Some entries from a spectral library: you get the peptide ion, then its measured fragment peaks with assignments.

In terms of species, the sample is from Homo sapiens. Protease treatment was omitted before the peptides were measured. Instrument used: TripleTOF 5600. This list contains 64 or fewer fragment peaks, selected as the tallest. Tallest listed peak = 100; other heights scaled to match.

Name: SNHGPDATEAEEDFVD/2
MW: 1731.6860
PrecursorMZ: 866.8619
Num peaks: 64
116.071 55
120.083 100 immonium F
120.092 34
136.077 23
136.083 28
138.061 52
201.086 45
201.092 34
203.108 35
203.121 27
219.158 42
231.149 46
233.115 67 y(2)+
241.084 36
245.081 36
263.100 26
274.094 26
292.109 27
333.061 32
335.139 41
339.152 26 b(3)+
356.108 43
396.158 34 b(4)+
407.163 28 int HGPD
445.168 35
465.236 29
469.201 24
469.218 24
608.238 25
608.245 27 b(6)+
677.240 43 b(13)++
679.276 28 b(7)+
762.309 31 b(8)-H2O+
762.337 23
779.354 25
909.342 27
909.363 43 b(9)+
909.385 32
909.389 32
909.393 29
980.388 33
980.397 33
980.410 67 b(10)+
1109.446 43 b(11)+
1109.460 38
1109.474 40
1109.507 27
1238.509 24 b(12)+
1353.499 48
1353.509 30
1353.514 36
1353.520 61 b(13)+
1353.525 79
1353.535 43
1353.546 42
1353.551 43
1353.561 36
1713.838 29
1732.788 25
1817.710 34
2163.964 28
2705.621 28
2883.291 24
2942.200 25
ID confidence: 0.99

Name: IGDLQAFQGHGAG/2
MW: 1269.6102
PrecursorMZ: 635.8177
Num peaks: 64
110.073 7 immonium H
136.079 6
171.111 8 b(2)+
195.090 20
201.129 11
242.152 15
252.106 10 int GHG
286.142 100 b(3)+
306.125 8
323.148 11 y(4)-H2O+
341.159 32 y(4)+
363.137 16
363.145 23
371.233 23
371.245 8
380.170 7 int QGHG
398.173 16 y(5)+
398.186 30
414.201 7 int GDLQ
485.237 9
508.225 8
508.245 7
509.206 10 y(6)-NH3+
509.218 14
513.262 10
526.237 15 y(6)+
526.252 9
541.266 8
598.268 7
598.281 12
598.303 7 b(12)++
598.323 8 b(6)+
624.297 6
655.293 6
669.304 7
669.314 9
673.314 39 y(7)+
673.353 6
744.315 11
744.339 69 y(8)+
744.356 50
854.386 7
854.400 11
854.425 6
855.366 16
855.379 15 y(9)-NH3+
855.391 12
872.397 26 y(9)+
872.410 19
872.421 13
872.434 6
985.471 8
985.483 10 y(10)+
985.500 9
1081.501 7
1100.548 8 y(11)+
1157.510 9
1157.532 18 y(12)+
1157.543 11
1157.558 17
1157.576 10
1195.501 6
1252.579 7
1270.621 94 prec+
ID confidence: 0.99

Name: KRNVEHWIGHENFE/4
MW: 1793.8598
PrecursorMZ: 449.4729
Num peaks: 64
102.059 16 immonium E
110.076 24
120.085 32
129.105 2
130.054 21 y(1)-H2O+
148.063 18 y(1)+
159.095 13 immonium W
167.097 3 int GH-CO
195.091 8 int GH
226.085 3
234.126 2
249.101 4 int EH-H2O
267.112 3 int EH
272.178 3
277.121 3 y(2)-H2O+
295.134 7 y(2)+
308.175 4 int IGH
324.140 5
381.153 4 int HEN
438.178 9 int GHEN
445.221 3 prec-NH3++++
470.325 3
535.355 3
551.261 6
593.295 3
599.363 4 a(5)+
610.338 8 b(5)-NH3+
623.303 2
627.363 12 b(5)+
629.825 2
719.397 7
732.305 2 y(6)+
736.414 18
736.432 4 a(6)+
737.333 6
747.389 13 b(6)-NH3+
764.413 27 b(6)+
764.430 9
922.491 12
922.521 3 a(7)+
950.501 18 b(7)+
1035.569 3
1035.593 4 a(8)+
1063.569 8
1063.590 3 b(8)+
1120.590 15 b(9)+
1120.621 3
1212.640 2
1229.677 18 a(10)+
1257.643 22 b(10)+
1386.730 20 b(11)+
1455.745 6
1472.760 11 a(12)+
1483.734 15 b(12)-NH3+
1500.754 100 b(12)+
1585.789 6
1602.798 14
1619.830 47 a(13)+
1630.797 7 b(13)-NH3+
1647.826 44 b(13)+
1748.878 11
1759.844 9
1776.859 27
1793.877 19
ID confidence: 0.99

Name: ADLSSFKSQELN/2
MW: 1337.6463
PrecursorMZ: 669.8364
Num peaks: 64
129.106 29
133.065 59 y(1)+
187.071 9 b(2)+
187.079 13
201.126 24
216.100 25
229.119 16 y(2)-NH3+
246.143 18 y(2)+
246.152 20
300.152 18 b(3)+
300.162 29
345.141 26 int SQE
387.188 18 b(4)+
387.201 9
458.223 15 int SQEL
458.236 12
473.250 17
586.319 25
620.296 10
620.310 13
707.334 20
707.358 10
718.367 23 y(6)+
718.382 13
733.382 9
737.347 12
749.387 14 b(7)+
794.356 15
794.380 13
820.419 17
820.438 10
836.407 11 b(8)+
865.444 11 y(7)+
865.454 12
865.471 11
907.443 10
907.458 27
907.480 20
935.456 9 y(8)-NH3+
946.456 10 b(9)-H2O+
952.465 24
952.481 35 y(8)+
952.507 11
964.480 18 b(9)+
1004.482 10
1020.565 10
1021.468 9 y(9)-H2O+
1022.501 11 y(9)-NH3+
1039.500 72 y(9)+
1039.519 49
1039.538 20
1075.520 13 b(10)-H2O+
1093.488 22
1093.513 100 b(10)+
1093.533 49
1093.557 29
1178.617 11 a(11)+
1205.539 11
1205.564 29
1206.593 15 b(11)+
1206.612 31
1206.632 26
1320.655 18
1338.655 36 prec+
ID confidence: 0.99